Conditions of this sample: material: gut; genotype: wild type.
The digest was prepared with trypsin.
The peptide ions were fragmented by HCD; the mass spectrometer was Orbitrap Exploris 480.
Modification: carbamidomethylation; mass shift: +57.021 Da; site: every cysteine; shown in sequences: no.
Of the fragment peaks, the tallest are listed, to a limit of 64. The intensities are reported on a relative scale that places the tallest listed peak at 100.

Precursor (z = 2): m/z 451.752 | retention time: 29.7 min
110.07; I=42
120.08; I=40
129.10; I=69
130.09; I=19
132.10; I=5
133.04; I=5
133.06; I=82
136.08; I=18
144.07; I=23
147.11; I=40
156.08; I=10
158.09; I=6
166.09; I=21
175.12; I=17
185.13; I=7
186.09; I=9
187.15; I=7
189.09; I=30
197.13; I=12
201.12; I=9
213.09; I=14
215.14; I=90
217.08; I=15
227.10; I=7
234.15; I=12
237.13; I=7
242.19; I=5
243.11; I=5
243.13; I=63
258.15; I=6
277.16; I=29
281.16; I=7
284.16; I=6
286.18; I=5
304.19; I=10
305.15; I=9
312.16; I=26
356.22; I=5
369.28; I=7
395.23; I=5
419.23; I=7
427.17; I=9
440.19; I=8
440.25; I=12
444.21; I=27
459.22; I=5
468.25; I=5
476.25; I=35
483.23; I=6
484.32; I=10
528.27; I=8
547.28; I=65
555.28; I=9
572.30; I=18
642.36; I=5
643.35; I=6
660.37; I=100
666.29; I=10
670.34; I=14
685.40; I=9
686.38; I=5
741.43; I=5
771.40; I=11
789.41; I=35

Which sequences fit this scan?
LELAGNASK
P(correct): 99%

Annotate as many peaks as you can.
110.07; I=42 unknown
120.08; I=40 unknown
129.10; I=69 y1-H2O
130.09; I=19 y1-NH3
132.10; I=5 unknown
133.04; I=5 unknown
133.06; I=82 unknown
136.08; I=18 unknown
144.07; I=23 unknown
147.11; I=40 y1
156.08; I=10 unknown
158.09; I=6 internal NA-CO
166.09; I=21 unknown
175.12; I=17 unknown
185.13; I=7 internal LA
186.09; I=9 internal NA
187.15; I=7 unknown
189.09; I=30 unknown
197.13; I=12 unknown
201.12; I=9 unknown
213.09; I=14 unknown
215.14; I=90 a2
217.08; I=15 unknown
227.10; I=7 unknown
234.15; I=12 y2
237.13; I=7 unknown
242.19; I=5 unknown
243.11; I=5 internal AGN
243.13; I=63 b2
258.15; I=6 unknown
277.16; I=29 unknown
281.16; I=7 unknown
284.16; I=6 unknown
286.18; I=5 unknown
304.19; I=10 unknown
305.15; I=9 unknown
312.16; I=26 unknown
356.22; I=5 b3
369.28; I=7 unknown
395.23; I=5 unknown
419.23; I=7 y4
427.17; I=9 unknown
440.19; I=8 unknown
440.25; I=12 unknown
444.21; I=27 unknown
459.22; I=5 y5-NH3
468.25; I=5 unknown
476.25; I=35 y5
483.23; I=6 unknown
484.32; I=10 unknown
528.27; I=8 unknown
547.28; I=65 y6
555.28; I=9 unknown
572.30; I=18 unknown
642.36; I=5 y7-H2O
643.35; I=6 unknown
660.37; I=100 y7
666.29; I=10 unknown
670.34; I=14 unknown
685.40; I=9 unknown
686.38; I=5 unknown
741.43; I=5 unknown
771.40; I=11 y8-H2O
789.41; I=35 y8

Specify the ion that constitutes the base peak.
At m/z 660.37 the ion is y7, which denotes the last 7 residues (LAGNASK), charge 1+.

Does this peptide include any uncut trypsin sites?
None.

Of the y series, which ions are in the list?
y1, y2, y4, y5, y6, y7 and y8.

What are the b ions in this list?
b2 and b3.